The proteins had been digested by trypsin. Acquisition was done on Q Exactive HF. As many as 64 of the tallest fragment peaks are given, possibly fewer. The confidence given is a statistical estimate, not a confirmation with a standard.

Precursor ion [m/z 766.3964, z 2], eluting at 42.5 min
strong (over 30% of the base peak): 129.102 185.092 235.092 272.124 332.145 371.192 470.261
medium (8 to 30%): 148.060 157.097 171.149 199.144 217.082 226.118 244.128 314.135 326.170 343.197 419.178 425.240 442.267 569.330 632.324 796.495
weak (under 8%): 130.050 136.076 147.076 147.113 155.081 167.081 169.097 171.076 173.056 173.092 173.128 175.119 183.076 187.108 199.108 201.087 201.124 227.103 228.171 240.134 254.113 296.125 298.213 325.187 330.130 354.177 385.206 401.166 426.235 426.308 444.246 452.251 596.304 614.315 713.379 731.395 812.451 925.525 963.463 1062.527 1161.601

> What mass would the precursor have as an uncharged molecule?
A neutral mass of 1530.778 Da follows from (m/z − 1.00728) × 2.

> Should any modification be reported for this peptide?
None.

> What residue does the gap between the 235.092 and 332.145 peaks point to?
Measured gap 97.053 versus residue mass 97.053: a match to proline (P).

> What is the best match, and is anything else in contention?
GDVVVVKVESTSPSE (near certain, 99%)

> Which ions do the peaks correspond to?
{"332.15": "y3", "272.12": "b3", "371.19": "b4", "185.09": "int SP", "235.09": "y2", "470.26": "b5", "157.10": "int SP-CO", "343.20": "a4", "199.14": "int VV", "419.18": "y4", "314.14": "y3-H2O", "569.33": "b6", "171.15": "int VV-CO", "442.27": "a5", "244.13": "a3", "148.06": "y1", "796.50": "b8", "217.08": "y2-H2O", "298.21": "int VVV", "130.05": "y1-H2O", "167.08": "int SP-H2O", "1062.53": "y10", "228.17": "int VK", "963.46": "y9", "452.25": "b5-H2O", "401.17": "y4-H2O", "173.06": "b2", "426.31": "int VVVK", "254.11": "b3-H2O", "444.25": "int KVES", "1161.60": "y11"}

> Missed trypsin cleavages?
1, namely after K7.

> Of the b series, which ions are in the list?
b2, b3, b4, b5, b6 and b8.

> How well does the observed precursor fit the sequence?
The error is +0.3 ppm, given a calculated m/z of 766.3961.

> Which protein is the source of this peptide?
Aspergillopepsin-2 (IFM60648_03537, A0ABQ1A2B5, Aspergillus lentulus), residues 161 to 175; it is shared, with other genes numbering 3.